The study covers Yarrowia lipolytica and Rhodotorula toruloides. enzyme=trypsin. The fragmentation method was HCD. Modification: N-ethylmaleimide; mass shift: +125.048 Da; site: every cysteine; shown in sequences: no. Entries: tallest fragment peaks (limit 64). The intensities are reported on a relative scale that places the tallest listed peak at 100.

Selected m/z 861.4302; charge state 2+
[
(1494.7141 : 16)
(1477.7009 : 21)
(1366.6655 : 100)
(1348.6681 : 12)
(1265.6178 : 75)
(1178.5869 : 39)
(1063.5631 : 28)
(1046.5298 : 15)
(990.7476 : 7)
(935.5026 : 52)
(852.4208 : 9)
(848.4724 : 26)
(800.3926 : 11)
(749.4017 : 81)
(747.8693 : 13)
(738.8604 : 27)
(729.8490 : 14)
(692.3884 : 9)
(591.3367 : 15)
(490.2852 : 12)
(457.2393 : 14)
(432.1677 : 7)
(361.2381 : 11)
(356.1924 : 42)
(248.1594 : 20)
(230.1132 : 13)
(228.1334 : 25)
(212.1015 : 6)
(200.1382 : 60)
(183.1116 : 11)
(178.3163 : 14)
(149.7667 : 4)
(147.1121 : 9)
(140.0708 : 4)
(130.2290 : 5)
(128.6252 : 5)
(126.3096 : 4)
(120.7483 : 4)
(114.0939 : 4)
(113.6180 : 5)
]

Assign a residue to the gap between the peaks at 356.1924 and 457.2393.
The residue matching the gap of 101.0469 is threonine (T), residue mass 101.0477.

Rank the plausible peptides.
NLQTSDQSVGTTELTK
Match probability: 0.99

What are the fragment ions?
147.1121 y1, 200.1382 a2, 212.1015 internal-QT-H2O, 228.1334 b2, 230.1132 internal-QT, 248.1594 y2, 356.1924 b3, 432.1677 internal-QTSD, 457.2393 b4, 490.2852 y4, 591.3367 y5, 692.3884 y6, 738.8604 y14-H2O²⁺, 747.8693 y14²⁺, 749.4017 y7, 848.4724 y8, 852.4208 prec-H2O²⁺, 935.5026 y9, 1046.5298 y10-NH3, 1063.5631 y10, 1178.5869 y11, 1265.6178 y12, 1348.6681 y13-H2O, 1366.6655 y13, 1477.7009 y14-NH3, 1494.7141 y14

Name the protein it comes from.
ubiquitinyl hydrolase 1 (Rt10032_c08g3463, A0A511KHV7, Rhodotorula toruloides), residues 301 to 316 (other genes whose proteins hold it: 3).

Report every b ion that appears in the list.
b2, b3 and b4.